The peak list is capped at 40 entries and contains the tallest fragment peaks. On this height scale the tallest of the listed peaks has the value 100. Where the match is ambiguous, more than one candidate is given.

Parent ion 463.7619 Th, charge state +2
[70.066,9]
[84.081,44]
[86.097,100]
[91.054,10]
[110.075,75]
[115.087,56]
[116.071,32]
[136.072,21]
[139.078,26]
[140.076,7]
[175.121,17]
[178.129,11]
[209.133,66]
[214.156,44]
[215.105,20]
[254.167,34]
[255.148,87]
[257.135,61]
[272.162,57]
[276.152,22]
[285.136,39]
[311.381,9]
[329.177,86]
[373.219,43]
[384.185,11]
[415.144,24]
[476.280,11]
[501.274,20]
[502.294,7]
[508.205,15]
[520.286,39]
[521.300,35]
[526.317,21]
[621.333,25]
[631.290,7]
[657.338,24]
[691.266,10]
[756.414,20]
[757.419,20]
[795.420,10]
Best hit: LGVHFTPR
Estimated confidence: firm, 99%
PTMs: none | Formula: C43H67N13O10 | Monoisotopic mass: 925.5134 Da | Precursor error: -4.5 ppm | Cleavages seen: 5 of 7 | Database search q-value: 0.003 | Species: Apis mellifera | Cleavage: one end was not made by the enzyme | Order not fixed by the main ion series: L1-G2, T6-P7
Matched peaks:
[70.066,9] "immonium P"
[84.081,44] "?"
[86.097,100] "immonium L/I"
[91.054,10] "?"
[110.075,75] "?"
[115.087,56] "?"
[116.071,32] "?"
[136.072,21] "?"
[139.078,26] "?"
[140.076,7] "?"
[175.121,17] "y1"
[178.129,11] "?"
[209.133,66] "?"
[214.156,44] "?"
[215.105,20] "?"
[254.167,34] "?"
[255.148,87] "y2-NH3"
[257.135,61] "?"
[272.162,57] "?"
[276.152,22] "?"
[285.136,39] "?"
[311.381,9] "?"
[329.177,86] "y5²⁺"
[373.219,43] "y3"
[384.185,11] "?"
[415.144,24] "?"
[476.280,11] "?"
[501.274,20] "?"
[502.294,7] "?"
[508.205,15] "?"
[520.286,39] "y4"
[521.300,35] "?"
[526.317,21] "?"
[621.333,25] "?"
[631.290,7] "?"
[657.338,24] "y5"
[691.266,10] "?"
[756.414,20] "y6"
[757.419,20] "?"
[795.420,10] "y7-H2O"

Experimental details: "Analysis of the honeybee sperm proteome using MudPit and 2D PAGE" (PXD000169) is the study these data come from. This one is from Apis mellifera. Digested with trypsin.